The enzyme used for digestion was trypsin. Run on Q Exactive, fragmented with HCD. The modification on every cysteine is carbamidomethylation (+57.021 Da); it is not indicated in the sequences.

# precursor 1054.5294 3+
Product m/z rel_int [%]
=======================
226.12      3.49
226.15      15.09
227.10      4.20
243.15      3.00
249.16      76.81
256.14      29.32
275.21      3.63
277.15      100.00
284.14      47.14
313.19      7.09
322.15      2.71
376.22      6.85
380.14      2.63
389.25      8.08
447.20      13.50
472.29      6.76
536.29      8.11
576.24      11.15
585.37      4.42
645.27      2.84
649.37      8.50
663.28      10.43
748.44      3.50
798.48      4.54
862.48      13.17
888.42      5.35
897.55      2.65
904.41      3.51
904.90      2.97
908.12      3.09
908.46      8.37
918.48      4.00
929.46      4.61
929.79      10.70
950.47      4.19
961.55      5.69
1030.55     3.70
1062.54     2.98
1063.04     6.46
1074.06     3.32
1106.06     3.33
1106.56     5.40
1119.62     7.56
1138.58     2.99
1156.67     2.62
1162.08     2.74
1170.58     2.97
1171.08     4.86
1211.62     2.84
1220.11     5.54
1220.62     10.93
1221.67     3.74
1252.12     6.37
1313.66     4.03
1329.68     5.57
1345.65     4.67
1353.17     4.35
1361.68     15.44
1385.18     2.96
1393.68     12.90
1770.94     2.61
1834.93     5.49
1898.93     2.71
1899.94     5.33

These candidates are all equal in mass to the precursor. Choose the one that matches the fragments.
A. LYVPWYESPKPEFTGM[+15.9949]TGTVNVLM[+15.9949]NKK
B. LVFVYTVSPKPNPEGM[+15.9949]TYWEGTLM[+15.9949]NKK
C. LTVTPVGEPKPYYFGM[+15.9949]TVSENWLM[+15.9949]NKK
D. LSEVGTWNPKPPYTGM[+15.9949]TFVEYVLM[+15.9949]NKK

LYVPWYESPKPEFTGM[+15.9949]TGTVNVLM[+15.9949]NKK, labeled A. The number of matched b and y ions is 17 for A, 6 for B, 6 for C and 6 for D.

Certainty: very high
Annotated peaks: 226.15 (internal-PK), 227.10 (internal-PE), 243.15 (internal-NK), 249.16 (a2), 256.14 (internal-PW-CO), 275.21 (y2), 277.15 (b2), 284.14 (internal-PW), 313.19 (internal-SPK), 376.22 (b3), 380.14 (internal-YES), 389.25 (y3), 447.20 (internal-PWY), 472.29 (y4-CH4SO), 536.29 (y4), 576.24 (internal-PWYE), 585.37 (y5-CH4SO), 649.37 (y5), 663.28 (internal-PWYES), 748.44 (y6), 798.48 (y7-CH4SO), 862.48 (y7), 897.55 (y8-CH4SO), 929.46 (y24^3+), 929.79 (y24^3+ isotope), 961.55 (y8), 1030.55 (y19-CH4SO^2+), 1062.54 (y19^2+), 1063.04 (y19^2+ isotope), 1074.06 (y20-CH4SO^2+), 1106.06 (y20^2+), 1106.56 (y20^2+ isotope), 1119.62 (y10), 1138.58 (y21-CH4SO^2+), 1156.67 (y11-CH4SO), 1170.58 (y21^2+), 1171.08 (y21^2+ isotope), 1220.11 (y22-CH4SO^2+), 1220.62 (y22-CH4SO^2+ isotope), 1252.12 (y22^2+), 1313.66 (b23^2+), 1361.68 (y24-CH4SO^2+), 1393.68 (y24^2+), 1834.93 (y17-CH4SO), 1898.93 (y17), 1899.94 (y17 isotope)